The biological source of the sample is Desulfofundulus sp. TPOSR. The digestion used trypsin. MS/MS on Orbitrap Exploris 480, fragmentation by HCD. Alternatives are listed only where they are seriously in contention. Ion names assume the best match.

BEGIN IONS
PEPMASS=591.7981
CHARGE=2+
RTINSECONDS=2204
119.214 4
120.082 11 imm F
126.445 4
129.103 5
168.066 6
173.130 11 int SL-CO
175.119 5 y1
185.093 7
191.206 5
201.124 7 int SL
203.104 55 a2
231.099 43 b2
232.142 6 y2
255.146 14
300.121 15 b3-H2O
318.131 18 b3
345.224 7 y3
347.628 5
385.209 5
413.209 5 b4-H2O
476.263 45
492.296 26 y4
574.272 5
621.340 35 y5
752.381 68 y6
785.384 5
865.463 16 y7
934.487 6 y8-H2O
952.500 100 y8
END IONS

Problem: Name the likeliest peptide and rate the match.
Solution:
- TESLMEFIGR, probability 0.99